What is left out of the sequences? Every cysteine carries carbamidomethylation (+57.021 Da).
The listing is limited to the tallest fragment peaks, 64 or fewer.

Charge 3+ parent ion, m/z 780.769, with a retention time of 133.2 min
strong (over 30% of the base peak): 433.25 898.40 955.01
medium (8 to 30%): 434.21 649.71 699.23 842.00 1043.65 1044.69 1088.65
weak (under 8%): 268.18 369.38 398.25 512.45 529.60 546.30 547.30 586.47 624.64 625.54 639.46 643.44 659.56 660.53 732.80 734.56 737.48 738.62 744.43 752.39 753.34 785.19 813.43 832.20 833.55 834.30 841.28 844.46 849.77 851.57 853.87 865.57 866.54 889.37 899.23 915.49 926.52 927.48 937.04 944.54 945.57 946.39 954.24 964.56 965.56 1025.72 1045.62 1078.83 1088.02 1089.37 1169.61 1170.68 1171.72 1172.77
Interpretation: DLVAIMSTLVKPNGEILIPGIM(+15.99), probability 90%
Monoisotopic mass: 2339.2844 Da; Bond coverage: 7 of 21; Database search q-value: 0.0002; From protein: Cys-Gly metallodipeptidase dug1 (dug1, Q9P6I2); Neutral mass: 2339.285 Da; Order not fixed by the main ion series: D1-M6, S7-L9, P12-E15, P19-M22
Peak annotations: 433.25 -> y4; 546.30 -> y5; 1169.61 -> y11; 649.71 -> y12(2+); 699.23 -> y13(2+); 643.44 -> b6; 944.54 -> b9; 1043.65 -> b10; 1171.72 -> b11; 785.19 -> b15(2+); 898.40 -> b17(2+); 955.01 -> b18(2+); 926.52 -> b9-18; 945.57 -> b18-18(2+); 434.21 -> y4 isotope; 547.30 -> y5 isotope; 927.48 -> b9-18 isotope; 1044.69 -> b10 isotope; 1170.68 -> y11 isotope; 1172.77 -> b11 isotope

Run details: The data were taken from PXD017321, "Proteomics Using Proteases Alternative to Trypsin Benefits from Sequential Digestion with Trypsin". The sample derives from Schizosaccharomyces pombe OY26. Conditions of this sample: strain: oy26; material: whole cell lysate; extract: in-gel digest with AspN. The proteins were cleaved with Asp-N. Instrument = LTQ Orbitrap Elite; fragmentation = CID. The fragment scans are low resolution (about ±0.5 m/z).